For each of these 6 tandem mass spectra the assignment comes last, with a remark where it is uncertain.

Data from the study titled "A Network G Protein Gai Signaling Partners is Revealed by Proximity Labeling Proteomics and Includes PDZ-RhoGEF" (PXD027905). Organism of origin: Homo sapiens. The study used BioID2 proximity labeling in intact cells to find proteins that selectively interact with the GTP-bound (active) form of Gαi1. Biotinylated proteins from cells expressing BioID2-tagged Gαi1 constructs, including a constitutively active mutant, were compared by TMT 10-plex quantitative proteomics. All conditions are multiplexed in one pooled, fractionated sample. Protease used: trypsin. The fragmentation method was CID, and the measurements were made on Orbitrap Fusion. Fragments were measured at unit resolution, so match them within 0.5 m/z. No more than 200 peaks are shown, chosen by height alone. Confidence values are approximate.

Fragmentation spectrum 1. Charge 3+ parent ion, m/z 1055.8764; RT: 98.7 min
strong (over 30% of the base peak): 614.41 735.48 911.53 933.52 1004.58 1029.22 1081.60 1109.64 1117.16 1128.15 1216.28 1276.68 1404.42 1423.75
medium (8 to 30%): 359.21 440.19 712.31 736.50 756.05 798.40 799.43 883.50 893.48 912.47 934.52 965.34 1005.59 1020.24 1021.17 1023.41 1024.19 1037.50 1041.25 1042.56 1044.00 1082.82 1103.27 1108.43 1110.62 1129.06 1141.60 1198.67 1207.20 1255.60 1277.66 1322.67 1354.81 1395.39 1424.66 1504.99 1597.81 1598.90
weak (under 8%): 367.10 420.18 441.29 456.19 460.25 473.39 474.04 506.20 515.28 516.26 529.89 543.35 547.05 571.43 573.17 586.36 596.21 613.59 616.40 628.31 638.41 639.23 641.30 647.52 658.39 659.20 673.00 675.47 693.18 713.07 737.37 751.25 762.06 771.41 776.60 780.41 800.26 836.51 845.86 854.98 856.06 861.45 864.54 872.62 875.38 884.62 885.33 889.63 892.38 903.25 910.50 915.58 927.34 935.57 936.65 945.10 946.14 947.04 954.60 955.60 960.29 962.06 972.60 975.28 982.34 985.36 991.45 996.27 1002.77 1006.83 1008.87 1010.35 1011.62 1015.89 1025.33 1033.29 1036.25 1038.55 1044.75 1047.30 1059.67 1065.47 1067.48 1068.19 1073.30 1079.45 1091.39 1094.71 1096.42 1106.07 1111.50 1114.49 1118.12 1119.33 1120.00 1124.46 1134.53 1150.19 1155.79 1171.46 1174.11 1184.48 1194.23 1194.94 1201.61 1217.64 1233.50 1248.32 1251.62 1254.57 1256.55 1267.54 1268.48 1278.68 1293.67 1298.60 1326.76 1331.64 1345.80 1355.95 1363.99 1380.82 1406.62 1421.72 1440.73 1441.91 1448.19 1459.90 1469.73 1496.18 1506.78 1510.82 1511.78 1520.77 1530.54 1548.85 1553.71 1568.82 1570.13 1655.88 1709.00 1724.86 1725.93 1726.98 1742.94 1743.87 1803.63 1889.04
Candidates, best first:
- [TMT6plex]-EPSAPSIPTPAYQSSPAGGHAPTPPTPAPR, probability 99%
Neutral mass: 3164.607 Da
Order not fixed by the main ion series: P2-S3, P5-S6, P8-T9, P10-A11, P25-T26, P27-R30
Fragment annotation: y4 at 440.19 | y6 at 638.41 | y7 at 735.48 | y8 at 836.51 | y9 at 933.52 | y10 at 1004.58 | y11 at 1141.60 | y12 at 1198.67 | y13 at 1255.60 | y14 at 1326.76 | y15 at 1423.75 | y15^2 at 712.31 | y16 at 1510.82 | y16^2 at 756.05 | y17 at 1597.81 | y18 at 1725.93 | y19 at 1889.04 | y21^2 at 1029.22 | y23^2 at 1128.15 | y26^2 at 1276.68 | y29^2 at 1404.42 | b1 at 359.21 | b3 at 543.35 | b4 at 614.41 | b6 at 798.40 | b7 at 911.53 | b9 at 1109.64 | b12 at 1440.73 | b13 at 1568.82 | b14 at 1655.88 | b15 at 1742.94 | b20^2 at 1081.60 | b21^2 at 1117.16 | b23^2 at 1216.28 | y21-H2O^2 at 1020.24 | y29-H2O^2 at 1395.39 | b6-H2O at 780.41 | b7-H2O at 893.48 | b23-H2O^2 at 1207.20 | b26-H2O^2 at 1354.81 | a3 at 515.28 | a7 at 883.50 | y7 iso1 at 736.50 | b7 iso1 at 912.47 | y9 iso1 at 934.52 | y10 iso1 at 1005.59 | b9 iso1 at 1110.62 | y13 iso1 at 1256.55 | y15 iso1 at 1424.66 | b12 iso1 at 1441.91 | y16 iso1 at 1511.78 | y17 iso1 at 1598.90 | y18 iso1 at 1726.98 | b15 iso1 at 1743.87

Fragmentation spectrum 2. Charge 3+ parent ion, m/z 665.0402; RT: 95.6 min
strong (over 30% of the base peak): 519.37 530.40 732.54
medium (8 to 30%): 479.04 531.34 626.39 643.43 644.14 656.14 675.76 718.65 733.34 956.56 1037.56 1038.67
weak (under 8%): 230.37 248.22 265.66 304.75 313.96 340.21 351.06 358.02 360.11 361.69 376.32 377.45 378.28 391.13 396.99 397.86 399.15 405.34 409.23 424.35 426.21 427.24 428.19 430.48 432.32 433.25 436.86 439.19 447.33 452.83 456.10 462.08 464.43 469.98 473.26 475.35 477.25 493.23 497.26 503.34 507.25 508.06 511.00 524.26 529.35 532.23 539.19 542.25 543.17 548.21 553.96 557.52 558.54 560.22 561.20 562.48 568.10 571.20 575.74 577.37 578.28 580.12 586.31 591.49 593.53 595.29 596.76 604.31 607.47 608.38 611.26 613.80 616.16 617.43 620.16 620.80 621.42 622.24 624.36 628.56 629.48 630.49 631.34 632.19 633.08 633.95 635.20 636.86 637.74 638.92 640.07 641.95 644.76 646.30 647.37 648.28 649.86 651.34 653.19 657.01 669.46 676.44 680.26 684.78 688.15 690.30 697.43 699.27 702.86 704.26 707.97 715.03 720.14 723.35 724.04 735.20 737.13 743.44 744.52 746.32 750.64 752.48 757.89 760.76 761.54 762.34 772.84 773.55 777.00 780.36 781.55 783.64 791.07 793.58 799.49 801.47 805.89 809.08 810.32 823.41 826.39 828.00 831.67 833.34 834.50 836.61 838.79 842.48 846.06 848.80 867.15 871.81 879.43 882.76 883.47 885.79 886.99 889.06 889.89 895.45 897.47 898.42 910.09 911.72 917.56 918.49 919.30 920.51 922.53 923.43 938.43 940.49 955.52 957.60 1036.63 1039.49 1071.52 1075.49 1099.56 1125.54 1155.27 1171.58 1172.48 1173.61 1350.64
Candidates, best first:
- [TMT6plex]-QLHNSLDPSELPGK[TMT6plex], probability 99%
Neutral mass: 1992.099 Da
Order not fixed by the main ion series: Q1-L6, P8-E10
Fragment annotation: y1 at 376.32 | y2 at 433.25 | y3 at 530.40 | y4 at 643.43 | y7 at 956.56 | y7^2 at 479.04 | b6 at 922.53 | b7 at 1037.56 | b7^2 at 519.37 | b10^2 at 675.76 | b11^2 at 732.54 | y4-NH3 at 626.39 | y3 iso1 at 531.34 | b6 iso1 at 923.43 | y7 iso1 at 957.60 | b7 iso1 at 1038.67

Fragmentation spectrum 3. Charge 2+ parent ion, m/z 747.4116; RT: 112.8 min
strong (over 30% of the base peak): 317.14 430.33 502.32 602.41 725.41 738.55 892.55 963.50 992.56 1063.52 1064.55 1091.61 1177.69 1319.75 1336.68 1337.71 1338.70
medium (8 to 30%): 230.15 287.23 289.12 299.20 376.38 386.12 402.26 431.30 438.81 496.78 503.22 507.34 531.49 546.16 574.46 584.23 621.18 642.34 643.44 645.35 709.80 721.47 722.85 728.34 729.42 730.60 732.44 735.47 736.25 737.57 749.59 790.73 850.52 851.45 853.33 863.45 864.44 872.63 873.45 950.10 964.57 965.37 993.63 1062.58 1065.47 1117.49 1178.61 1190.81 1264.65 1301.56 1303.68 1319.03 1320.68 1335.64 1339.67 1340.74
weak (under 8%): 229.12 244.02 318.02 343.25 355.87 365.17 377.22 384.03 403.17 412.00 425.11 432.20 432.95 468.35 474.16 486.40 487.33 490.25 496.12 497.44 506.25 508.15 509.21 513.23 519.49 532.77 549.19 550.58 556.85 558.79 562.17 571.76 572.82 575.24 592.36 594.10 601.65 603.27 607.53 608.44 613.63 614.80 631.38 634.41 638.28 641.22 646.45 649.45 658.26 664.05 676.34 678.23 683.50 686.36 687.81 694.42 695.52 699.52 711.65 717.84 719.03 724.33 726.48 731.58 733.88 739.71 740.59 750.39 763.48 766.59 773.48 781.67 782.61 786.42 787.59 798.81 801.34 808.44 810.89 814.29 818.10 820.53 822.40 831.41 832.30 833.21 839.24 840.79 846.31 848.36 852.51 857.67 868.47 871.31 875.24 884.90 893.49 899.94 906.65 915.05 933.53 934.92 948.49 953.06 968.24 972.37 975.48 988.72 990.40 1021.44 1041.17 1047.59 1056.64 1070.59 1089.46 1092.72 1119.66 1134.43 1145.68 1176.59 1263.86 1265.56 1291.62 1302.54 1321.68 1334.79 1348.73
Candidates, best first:
- [TMT6plex]-LSAEDAGVFISR, probability 95%
Neutral mass: 1492.809 Da
Order not fixed by the main ion series: A3-D5, A6-G7, V8-F9, I10-S11
Fragment annotation: y5 at 621.18 | y7 at 749.59 | y10 at 1064.55 | b1 at 343.25 | b2 at 430.33 | b7 at 873.45 | b9 at 1119.66 | b11 at 1319.75 | y7-NH3 at 732.44 | a2 at 402.26 | a4 at 602.41 | precursor-H2O^2 at 738.55 | b2 iso1 at 431.30 | y10 iso1 at 1065.47 | b11 iso1 at 1320.68

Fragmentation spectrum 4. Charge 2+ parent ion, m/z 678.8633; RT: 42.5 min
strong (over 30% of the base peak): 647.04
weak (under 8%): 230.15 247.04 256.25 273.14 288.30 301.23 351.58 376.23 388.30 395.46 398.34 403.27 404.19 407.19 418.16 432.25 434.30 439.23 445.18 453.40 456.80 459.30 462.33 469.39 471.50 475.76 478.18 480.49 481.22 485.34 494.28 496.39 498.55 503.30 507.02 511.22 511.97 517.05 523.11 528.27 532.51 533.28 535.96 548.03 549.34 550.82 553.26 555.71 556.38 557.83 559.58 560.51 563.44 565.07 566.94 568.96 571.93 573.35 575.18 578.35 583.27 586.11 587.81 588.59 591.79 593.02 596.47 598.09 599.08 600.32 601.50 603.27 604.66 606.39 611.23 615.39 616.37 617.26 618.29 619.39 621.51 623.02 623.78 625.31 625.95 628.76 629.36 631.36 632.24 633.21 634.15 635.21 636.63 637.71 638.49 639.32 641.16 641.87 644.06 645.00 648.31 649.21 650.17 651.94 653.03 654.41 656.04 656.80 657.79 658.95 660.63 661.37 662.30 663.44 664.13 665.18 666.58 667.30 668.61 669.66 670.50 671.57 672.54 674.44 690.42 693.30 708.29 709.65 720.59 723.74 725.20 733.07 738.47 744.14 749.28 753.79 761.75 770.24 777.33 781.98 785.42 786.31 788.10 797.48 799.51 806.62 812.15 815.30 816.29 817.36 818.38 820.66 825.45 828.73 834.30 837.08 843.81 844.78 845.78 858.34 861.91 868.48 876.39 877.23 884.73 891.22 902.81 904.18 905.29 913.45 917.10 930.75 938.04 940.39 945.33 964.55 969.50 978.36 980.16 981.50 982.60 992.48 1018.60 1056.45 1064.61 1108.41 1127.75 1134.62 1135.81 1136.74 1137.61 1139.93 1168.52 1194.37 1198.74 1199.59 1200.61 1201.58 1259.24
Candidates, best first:
- [TMT6plex]-ASGSSAGSM[Oxidation]K[TMT6plex], probability 60%
Neutral mass: 1355.712 Da
Fragment annotation: nothing assigned

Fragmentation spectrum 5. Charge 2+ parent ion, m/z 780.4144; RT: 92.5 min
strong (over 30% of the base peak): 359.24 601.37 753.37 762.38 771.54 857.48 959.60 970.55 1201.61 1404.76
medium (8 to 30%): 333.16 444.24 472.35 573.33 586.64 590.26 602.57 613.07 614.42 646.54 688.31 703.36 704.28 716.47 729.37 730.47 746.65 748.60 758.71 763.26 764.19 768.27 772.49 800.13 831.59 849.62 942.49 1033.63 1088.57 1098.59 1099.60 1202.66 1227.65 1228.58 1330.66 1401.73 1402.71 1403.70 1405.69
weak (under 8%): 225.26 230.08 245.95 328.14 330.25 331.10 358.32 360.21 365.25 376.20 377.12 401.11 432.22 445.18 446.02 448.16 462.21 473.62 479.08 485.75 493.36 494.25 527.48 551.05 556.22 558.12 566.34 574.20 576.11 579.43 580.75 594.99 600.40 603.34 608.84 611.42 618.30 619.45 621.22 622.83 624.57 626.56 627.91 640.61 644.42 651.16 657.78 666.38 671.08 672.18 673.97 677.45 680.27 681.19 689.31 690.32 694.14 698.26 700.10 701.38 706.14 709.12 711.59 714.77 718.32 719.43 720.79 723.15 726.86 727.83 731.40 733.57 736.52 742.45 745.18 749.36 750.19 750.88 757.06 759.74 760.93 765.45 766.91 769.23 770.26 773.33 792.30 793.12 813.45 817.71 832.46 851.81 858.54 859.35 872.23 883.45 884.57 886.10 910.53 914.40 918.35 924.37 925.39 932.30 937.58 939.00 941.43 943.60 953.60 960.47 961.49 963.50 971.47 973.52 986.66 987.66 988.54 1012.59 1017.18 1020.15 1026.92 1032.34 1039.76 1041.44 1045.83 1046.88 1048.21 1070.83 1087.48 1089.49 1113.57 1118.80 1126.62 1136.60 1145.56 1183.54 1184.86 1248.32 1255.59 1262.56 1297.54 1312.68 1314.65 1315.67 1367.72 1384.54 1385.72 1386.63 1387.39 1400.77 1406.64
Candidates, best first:
- [TMT6plex]-ELEQQLQESAR, probability 99%
Neutral mass: 1558.814 Da
Order not fixed by the main ion series: none
Fragment annotation: y3 at 333.16 | y4 at 462.21 | y5 at 590.26 | y6 at 703.36 | y7 at 831.59 | y8 at 959.60 | y9 at 1088.57 | y10 at 1201.61 | b1 at 359.24 | b2 at 472.35 | b3 at 601.37 | b4 at 729.37 | b5 at 857.48 | b6 at 970.55 | b7 at 1098.59 | b8 at 1227.65 | b9 at 1314.65 | b10 at 1385.72 | y7-H2O at 813.45 | y8-NH3 at 942.49 | b10-H2O at 1367.72 | a4 at 701.38 | a2 or y4-H2O at 444.24 | a3 or y5-NH3 at 573.33 | precursor-H2O^2 at 771.54 | b1 iso1 at 360.21 | y6 iso1 at 704.28 | b4 iso1 at 730.47 | y7 iso1 at 832.46 | b5 iso1 at 858.54 | y8-NH3 iso1 at 943.60 | y8 iso1 at 960.47 | b6 iso1 at 971.47 | y9 iso1 at 1089.49 | b7 iso1 at 1099.60 | y10 iso1 at 1202.66 | b8 iso1 at 1228.58 | b9 iso1 at 1315.67 | b10 iso1 at 1386.63

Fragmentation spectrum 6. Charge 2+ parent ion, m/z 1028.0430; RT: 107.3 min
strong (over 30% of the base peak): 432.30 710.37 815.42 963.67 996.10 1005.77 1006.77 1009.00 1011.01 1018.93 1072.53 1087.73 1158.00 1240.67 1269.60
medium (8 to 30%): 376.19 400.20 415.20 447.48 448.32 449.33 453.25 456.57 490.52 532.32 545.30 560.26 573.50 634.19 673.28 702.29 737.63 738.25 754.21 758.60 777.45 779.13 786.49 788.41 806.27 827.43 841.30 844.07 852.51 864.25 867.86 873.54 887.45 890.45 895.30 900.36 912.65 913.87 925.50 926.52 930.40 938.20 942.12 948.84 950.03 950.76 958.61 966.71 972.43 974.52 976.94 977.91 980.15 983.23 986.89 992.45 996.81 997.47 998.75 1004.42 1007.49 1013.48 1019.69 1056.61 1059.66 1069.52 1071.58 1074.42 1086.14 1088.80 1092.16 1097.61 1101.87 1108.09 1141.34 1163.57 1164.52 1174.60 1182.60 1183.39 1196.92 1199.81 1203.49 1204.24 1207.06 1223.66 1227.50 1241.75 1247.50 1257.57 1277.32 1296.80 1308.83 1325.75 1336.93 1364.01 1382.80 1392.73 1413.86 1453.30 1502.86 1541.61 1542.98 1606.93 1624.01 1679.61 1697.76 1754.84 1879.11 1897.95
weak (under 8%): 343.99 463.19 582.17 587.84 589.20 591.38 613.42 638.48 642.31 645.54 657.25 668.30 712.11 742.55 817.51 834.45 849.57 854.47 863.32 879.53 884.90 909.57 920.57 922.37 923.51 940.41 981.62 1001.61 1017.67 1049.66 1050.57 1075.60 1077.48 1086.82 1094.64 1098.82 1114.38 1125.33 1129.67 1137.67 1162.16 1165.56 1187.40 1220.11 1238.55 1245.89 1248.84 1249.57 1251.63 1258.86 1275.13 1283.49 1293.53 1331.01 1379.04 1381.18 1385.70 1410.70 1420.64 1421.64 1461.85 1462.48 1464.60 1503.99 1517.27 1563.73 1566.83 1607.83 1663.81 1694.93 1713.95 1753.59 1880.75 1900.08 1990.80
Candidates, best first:
- [TMT6plex]-SDQLLSSNENFTNK[TMT6plex], probability 99%
Neutral mass: 2054.071 Da
Order not fixed by the main ion series: S1-D2, S7-N8, T12-N13
Fragment annotation: y1 at 376.19 | y3 at 591.38 | y4 at 738.25 | y5 at 852.51 | y6 at 981.62 | y8 at 1182.60 | y9 at 1269.60 | y10 at 1382.80 | y12 at 1624.01 | b2 at 432.30 | b3 at 560.26 | b4 at 673.28 | b5 at 786.49 | b6 at 873.54 | b8 at 1074.42 | b9 at 1203.49 | b11 at 1464.60 | b13 at 1679.61 | y5-H2O at 834.45 | y7-H2O at 1077.48 | y9-H2O at 1251.63 | b8-H2O at 1056.61 | a3 at 532.32 | precursor-H2O^2 at 1018.93 | b8 iso1 at 1075.60